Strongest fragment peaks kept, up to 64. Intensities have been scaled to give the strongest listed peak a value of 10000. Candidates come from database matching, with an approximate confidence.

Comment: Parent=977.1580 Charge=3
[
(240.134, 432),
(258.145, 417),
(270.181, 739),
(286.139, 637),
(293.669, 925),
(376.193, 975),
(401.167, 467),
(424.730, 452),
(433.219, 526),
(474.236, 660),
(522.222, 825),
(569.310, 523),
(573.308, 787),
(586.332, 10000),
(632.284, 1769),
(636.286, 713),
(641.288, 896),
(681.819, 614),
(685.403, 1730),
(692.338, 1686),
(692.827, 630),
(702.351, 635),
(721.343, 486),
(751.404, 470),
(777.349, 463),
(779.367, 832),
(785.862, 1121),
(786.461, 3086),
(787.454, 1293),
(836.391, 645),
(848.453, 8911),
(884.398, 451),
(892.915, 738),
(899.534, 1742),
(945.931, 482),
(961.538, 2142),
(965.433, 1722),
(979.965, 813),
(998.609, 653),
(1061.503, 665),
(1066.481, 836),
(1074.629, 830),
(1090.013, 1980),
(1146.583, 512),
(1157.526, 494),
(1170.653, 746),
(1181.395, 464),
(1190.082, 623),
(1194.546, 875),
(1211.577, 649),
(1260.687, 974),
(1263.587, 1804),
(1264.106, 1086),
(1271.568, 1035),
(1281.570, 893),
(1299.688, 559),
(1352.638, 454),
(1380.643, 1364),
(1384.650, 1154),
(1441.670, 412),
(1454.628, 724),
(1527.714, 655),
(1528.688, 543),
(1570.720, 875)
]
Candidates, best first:
#1 AVVYQGTHGDENLGEVDALLPGATFVEK	90%
Modified residues: none; Share of listed intensity explained: 36%; Bond coverage: 12 of 27; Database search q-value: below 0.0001; Source protein: ND11 homolog, NADH dehydrogenase (Ubiquinone) subunit 11 (ND11, D8LJZ5); Location: 421-448; Organism: Ectocarpus siliculosus; Measured neutral mass: 2928.452 Da; Order not shown by the fragments: A1-V3, Y4-E11, G22-K28
Ions assigned:
[
(240.134, 432) "none",
(258.145, 417) "y2-H2O",
(270.181, 739) "b3",
(286.139, 637) "int(GEV)",
(293.669, 925) "none",
(376.193, 975) "none",
(401.167, 467) "int(GEVD)",
(424.730, 452) "y8(2+)",
(433.219, 526) "none",
(474.236, 660) "int(PGATF)",
(522.222, 825) "none",
(569.310, 523) "none",
(573.308, 787) "int(PGATFV)",
(586.332, 10000) "none",
(632.284, 1769) "none",
(636.286, 713) "b12(2+)",
(641.288, 896) "none",
(681.819, 614) "none",
(685.403, 1730) "none",
(692.338, 1686) "none",
(692.827, 630) "b13(2+)",
(702.351, 635) "b7-NH3",
(721.343, 486) "b14(2+)",
(751.404, 470) "y7",
(777.349, 463) "b15-NH3(2+)",
(779.367, 832) "none",
(785.862, 1121) "b15(2+)",
(786.461, 3086) "none",
(787.454, 1293) "none",
(836.391, 645) "none",
(848.453, 8911) "y8",
(884.398, 451) "b17-NH3(2+)",
(892.915, 738) "b17(2+)",
(899.534, 1742) "none",
(945.931, 482) "none",
(961.538, 2142) "y9",
(965.433, 1722) "none",
(979.965, 813) "none",
(998.609, 653) "none",
(1061.503, 665) "none",
(1066.481, 836) "none",
(1074.629, 830) "y10",
(1090.013, 1980) "none",
(1146.583, 512) "none",
(1157.526, 494) "b11",
(1170.653, 746) "none",
(1181.395, 464) "none",
(1190.082, 623) "none",
(1194.546, 875) "none",
(1211.577, 649) "none",
(1260.687, 974) "y12",
(1263.587, 1804) "none",
(1264.106, 1086) "none",
(1271.568, 1035) "b12",
(1281.570, 893) "none",
(1299.688, 559) "none",
(1352.638, 454) "none",
(1380.643, 1364) "none",
(1384.650, 1154) "b13",
(1441.670, 412) "b14",
(1454.628, 724) "none",
(1527.714, 655) "none",
(1528.688, 543) "none",
(1570.720, 875) "b15"
]
Probable second peptide in the scan: RSYDGISGETQSVFSLGYGEDDDKEGDVLTVPLGSGR, 4+, precursor 977.21. Ions: y4 376.19, y6 586.33, y7 685.40, b6 692.34, b7 779.37, b8 836.39, y9 899.53, b9 965.43, b10 1066.48, y12 1170.65, b11 1194.55, b12 1281.57, y13 1299.69, b13 1380.64, b14 1527.71

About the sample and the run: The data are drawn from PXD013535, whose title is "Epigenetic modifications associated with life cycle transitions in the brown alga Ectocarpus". The sample under study is from Ectocarpus siliculosus. Sample conditions: strain: Ec32; material: histones from isolated nuclei; extract: acid-extracted histones, SDS-PAGE gel band, protease digest. The proteins underwent trypsin digestion. Instrument: Q Exactive HF-X; fragmentation: HCD.